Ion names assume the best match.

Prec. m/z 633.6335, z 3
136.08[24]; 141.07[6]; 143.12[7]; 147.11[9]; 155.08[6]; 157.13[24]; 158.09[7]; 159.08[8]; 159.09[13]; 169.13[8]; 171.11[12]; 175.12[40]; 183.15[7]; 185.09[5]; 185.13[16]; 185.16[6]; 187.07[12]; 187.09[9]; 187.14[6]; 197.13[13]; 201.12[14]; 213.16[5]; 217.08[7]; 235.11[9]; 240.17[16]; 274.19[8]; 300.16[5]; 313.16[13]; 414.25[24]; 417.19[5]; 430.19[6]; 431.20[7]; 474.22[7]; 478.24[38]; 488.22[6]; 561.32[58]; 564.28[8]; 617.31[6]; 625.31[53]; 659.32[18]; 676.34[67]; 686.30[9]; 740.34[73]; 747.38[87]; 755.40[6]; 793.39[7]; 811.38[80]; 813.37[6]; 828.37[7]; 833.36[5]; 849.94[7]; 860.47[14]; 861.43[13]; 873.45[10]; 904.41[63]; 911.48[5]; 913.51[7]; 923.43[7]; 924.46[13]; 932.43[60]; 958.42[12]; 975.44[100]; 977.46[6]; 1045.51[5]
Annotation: 175.12 y1 +R; 274.19 y2 +V; 478.24 y4 +GM(ox); 625.31 y5 +F; 313.16 y5^2; 740.34 y6 +D; 811.38 y7 +A; 924.46 y8 +I; 686.30 b5; 833.36 b6 +F; 417.19 b6^2; 904.41 b7 +A; 975.44 b8 +A; 488.22 b8^2; 813.37 b14^2; 158.09 y1-17; 414.25 y4-64; 561.32 y5-64; 676.34 y6-64; 747.38 y7-64; 860.47 y8-64; 958.42 b8-17; 157.13 int(AI-28); 159.08 int(AD-28); 185.13 int(AI); 187.07 int(AD); 300.16 int(IAD)
Candidate peptides: {"FK(carb)DHDFAAIADFGM(ox)VR": "85%", "another sequence or form": "15%"}
Mods: carbamylation on K2 and oxidation on M14 | Molecular formula: C85H123N23O25S | Error: +0.3 ppm | Observed mass: 1897.879 Da

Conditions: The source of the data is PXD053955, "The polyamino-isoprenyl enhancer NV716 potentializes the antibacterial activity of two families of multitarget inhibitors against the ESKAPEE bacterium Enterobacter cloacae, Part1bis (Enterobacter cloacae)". Source organism: Enterobacter cloacae. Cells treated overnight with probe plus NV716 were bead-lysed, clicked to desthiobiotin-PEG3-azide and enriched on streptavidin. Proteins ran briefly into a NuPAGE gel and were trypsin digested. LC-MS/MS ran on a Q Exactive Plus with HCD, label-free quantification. Sample details: strain: ATCC 23355; material: cell lysate; extract: streptavidin enrichment of click-labelled proteins. Proteins were proteolysed with trypsin. The peptides were measured on Q Exactive Plus. Multiply charged fragments may be listed at their singly charged m/z, since the data were charge-deconvoluted.